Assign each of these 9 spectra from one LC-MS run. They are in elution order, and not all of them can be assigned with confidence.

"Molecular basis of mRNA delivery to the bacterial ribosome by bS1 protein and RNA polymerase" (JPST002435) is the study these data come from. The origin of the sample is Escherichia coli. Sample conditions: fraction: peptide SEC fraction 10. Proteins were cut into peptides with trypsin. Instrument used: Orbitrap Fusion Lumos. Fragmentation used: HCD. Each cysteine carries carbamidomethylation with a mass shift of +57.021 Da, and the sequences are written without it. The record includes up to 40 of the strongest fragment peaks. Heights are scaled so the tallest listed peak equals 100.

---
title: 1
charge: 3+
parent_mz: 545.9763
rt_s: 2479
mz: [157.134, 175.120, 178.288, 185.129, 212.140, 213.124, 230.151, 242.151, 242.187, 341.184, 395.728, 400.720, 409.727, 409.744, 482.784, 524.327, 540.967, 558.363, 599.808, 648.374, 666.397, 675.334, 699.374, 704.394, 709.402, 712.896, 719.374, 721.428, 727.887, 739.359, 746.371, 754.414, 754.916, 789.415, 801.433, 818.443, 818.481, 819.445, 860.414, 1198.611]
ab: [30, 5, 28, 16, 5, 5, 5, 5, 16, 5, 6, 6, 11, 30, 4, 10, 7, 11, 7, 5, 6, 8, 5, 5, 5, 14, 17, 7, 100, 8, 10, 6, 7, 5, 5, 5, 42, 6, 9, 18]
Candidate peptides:
  T[Dehydrated]KESYKVPYGAVLAK	30%
  TKE[Dehydrated]SYKVPYGAVLAK	10%
Precursor neutral mass: 1634.907 Da
Fragment annotation under the best match:
212.140 b2
341.184 b3
400.720 b7-H2O^2
409.727 b7^2
409.744 y8^2
558.363 y6
648.374 y12^2
704.394 y7-NH3
712.896 y13^2
719.374 b6
721.428 y7
818.443 b7
818.481 y8

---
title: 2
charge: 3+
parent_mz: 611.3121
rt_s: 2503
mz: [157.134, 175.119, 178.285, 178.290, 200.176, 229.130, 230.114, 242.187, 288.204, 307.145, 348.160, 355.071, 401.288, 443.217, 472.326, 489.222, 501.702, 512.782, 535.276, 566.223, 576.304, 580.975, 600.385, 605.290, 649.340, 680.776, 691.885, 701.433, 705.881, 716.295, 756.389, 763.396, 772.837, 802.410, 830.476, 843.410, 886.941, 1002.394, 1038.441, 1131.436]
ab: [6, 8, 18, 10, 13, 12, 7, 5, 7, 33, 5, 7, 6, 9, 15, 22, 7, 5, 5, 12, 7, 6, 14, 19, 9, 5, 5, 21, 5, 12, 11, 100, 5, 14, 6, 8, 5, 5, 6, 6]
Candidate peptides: unassigned
Precursor neutral mass: 1830.914 Da

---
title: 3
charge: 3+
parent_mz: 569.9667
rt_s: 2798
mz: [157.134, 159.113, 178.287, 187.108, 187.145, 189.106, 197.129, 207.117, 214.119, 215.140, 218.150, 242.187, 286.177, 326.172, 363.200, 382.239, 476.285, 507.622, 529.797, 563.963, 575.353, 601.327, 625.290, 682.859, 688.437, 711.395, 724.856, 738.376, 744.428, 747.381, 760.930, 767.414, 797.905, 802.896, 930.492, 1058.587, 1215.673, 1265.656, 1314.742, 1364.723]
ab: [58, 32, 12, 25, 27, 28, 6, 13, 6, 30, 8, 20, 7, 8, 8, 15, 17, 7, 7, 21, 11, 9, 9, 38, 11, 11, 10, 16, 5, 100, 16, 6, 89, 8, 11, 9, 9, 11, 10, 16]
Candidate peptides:
  ITEYE[Methyl]KDANGE[Methyl]LVAK	90%
Modifications: methylation on E5 and methylation on E11 | Monoisotopic mass: 1706.8727 Da | Precursor neutral mass: 1706.878 Da
Fragment annotation:
159.113 y3^2
187.145 a2
197.129 b2-H2O
215.140 b2
218.150 y2
326.172 b3-H2O
529.797 y10^2
563.963 precursor-H2O^3
601.327 y11^2
682.859 y12^2
738.376 y13-H2O^2
744.428 y7
747.381 y13^2
797.905 y14^2
930.492 y9
1058.587 y10

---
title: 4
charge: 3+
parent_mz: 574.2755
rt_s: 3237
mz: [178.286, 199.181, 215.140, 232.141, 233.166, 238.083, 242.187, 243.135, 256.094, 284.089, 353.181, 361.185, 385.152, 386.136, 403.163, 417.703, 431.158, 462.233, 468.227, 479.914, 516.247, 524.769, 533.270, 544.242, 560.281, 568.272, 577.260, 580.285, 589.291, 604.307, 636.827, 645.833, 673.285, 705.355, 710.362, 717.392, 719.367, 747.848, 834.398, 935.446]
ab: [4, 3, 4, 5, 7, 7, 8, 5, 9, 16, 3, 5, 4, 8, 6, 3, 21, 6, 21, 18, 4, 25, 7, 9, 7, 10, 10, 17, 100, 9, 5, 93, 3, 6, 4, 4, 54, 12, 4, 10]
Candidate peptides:
  N[Ammonia-loss]GEFIEITEKDTEGR	70%
Precursor neutral mass: 1719.805 Da
Fragment annotation:
215.140 internal-IT
232.141 y2
243.135 internal-IE
256.094 a3
284.089 b3
353.181 y6^2
361.185 y3
403.163 a4
417.703 y7^2
431.158 b4
462.233 y4
468.227 y8^2
479.914 y12^3
516.247 a5
524.769 y9^2
544.242 b5
568.272 precursor-H2O^3
577.260 y5
580.285 y10-H2O^2
589.291 y10^2
636.827 y11-H2O^2
645.833 y11^2
673.285 b6
705.355 y6
710.362 y12-H2O^2
719.367 y12^2
834.398 y7
935.446 y8

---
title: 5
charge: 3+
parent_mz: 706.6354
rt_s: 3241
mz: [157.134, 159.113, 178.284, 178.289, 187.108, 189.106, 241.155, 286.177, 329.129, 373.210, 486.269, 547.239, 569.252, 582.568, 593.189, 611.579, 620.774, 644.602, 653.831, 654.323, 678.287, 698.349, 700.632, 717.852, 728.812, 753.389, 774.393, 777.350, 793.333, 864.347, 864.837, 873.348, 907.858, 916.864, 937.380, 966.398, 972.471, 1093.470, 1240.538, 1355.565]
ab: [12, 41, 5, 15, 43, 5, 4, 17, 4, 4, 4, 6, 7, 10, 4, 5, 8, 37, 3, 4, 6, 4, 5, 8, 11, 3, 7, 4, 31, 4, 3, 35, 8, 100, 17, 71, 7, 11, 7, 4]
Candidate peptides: none found
Precursor neutral mass: 2116.884 Da

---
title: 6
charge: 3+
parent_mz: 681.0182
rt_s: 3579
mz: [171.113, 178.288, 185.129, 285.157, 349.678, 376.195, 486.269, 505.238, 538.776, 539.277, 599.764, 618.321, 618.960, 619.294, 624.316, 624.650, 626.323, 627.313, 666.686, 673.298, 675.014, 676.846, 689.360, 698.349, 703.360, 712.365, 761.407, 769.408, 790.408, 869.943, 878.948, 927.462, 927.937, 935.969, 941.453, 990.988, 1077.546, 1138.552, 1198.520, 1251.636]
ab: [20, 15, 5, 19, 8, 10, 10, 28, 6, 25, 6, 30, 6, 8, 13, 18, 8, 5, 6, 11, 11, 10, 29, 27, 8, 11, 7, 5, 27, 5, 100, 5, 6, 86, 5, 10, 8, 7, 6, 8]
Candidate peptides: no confident match
Precursor neutral mass: 2040.033 Da

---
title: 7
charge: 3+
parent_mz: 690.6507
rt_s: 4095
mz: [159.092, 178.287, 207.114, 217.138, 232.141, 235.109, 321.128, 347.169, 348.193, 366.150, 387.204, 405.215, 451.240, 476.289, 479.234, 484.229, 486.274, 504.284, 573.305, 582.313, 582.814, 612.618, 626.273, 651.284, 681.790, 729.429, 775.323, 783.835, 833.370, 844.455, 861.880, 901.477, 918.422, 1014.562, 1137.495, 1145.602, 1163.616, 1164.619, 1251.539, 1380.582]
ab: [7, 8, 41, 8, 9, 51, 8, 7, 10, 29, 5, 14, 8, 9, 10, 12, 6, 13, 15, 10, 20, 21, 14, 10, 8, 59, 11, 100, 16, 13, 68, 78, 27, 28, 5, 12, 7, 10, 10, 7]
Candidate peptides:
  SFLGVWENEN[Ammonia-loss]GEQIHDGR	40%
  SFLGVWEN[Ammonia-loss]ENGEQIHDGR	20%
  SFLGVWENENGEQ[Ammonia-loss]IHDGR	10%
Precursor neutral mass: 2068.930 Da
Fragment annotation under the best match:
159.092 Imm-W
207.114 a2
232.141 y2
235.109 b2
347.169 y3
348.193 b3
387.204 b4-H2O
405.215 b4
476.289 a5
484.229 y4
486.274 b5-H2O
504.284 b5
612.618 y16^3
626.273 y11^2
681.790 y12-H2O^2
775.323 y13-NH3^2
783.835 y13^2
833.370 y14^2
861.880 y15^2
918.422 y16^2
1137.495 y10
1251.539 y11
1380.582 y12

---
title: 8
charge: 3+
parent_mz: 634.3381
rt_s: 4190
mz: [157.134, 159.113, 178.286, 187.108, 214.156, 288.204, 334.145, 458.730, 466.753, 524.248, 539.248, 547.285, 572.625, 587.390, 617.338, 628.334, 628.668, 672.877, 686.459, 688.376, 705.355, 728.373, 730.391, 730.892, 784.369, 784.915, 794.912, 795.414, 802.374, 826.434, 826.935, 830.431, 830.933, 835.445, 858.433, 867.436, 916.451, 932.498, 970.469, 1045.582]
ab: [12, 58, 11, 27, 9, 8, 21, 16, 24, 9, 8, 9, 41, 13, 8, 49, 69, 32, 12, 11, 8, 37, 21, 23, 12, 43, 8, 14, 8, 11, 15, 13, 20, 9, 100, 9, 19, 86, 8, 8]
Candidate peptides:
  QLAEDPFNNWVALNK[Methyl]K	35%
Precursor neutral mass: 1899.992 Da
Fragment annotation:
214.156 a2
539.248 b5-H2O
587.390 y5
628.334 precursor-H2O^3
628.668 precursor-NH3^3
672.877 y11^2
686.459 y6
730.391 y12^2
730.892 y12^2 iso1
794.912 y13^2
795.414 y13^2 iso1
830.431 y14^2
830.933 y14^2 iso1

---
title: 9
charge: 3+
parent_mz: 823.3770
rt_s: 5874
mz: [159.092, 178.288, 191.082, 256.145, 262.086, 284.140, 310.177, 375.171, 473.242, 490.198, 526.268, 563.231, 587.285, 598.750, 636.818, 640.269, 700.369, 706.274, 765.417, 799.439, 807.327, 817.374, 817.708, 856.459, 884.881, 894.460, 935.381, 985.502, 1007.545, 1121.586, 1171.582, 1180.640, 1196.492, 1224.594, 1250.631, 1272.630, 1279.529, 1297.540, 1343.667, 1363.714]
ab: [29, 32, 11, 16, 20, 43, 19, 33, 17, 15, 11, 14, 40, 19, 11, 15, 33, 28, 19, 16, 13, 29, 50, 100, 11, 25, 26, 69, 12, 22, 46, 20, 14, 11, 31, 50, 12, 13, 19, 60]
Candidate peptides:
  M[Oxidation]NIDTDTQW[Trp->Kynurenin]ATWEGVLNYYK	90%
Modifications: oxidation on M1 and oxidation to kynurenine on W9 | Monoisotopic mass: 2467.1002 Da | Precursor neutral mass: 2467.109 Da
Fragment annotation:
159.092 Imm-W
262.086 b2
310.177 y2
375.171 b3
473.242 y3
490.198 b4
587.285 y4
636.818 y10^2
700.369 y5
706.274 b6
799.439 y6
807.327 b7
817.374 precursor-H2O^3
817.708 precursor-NH3^3
856.459 y7
935.381 b8
985.502 y8
1171.582 y9
1196.492 b10
1272.630 y10
1279.529 b11-H2O
1297.540 b11
1343.667 y11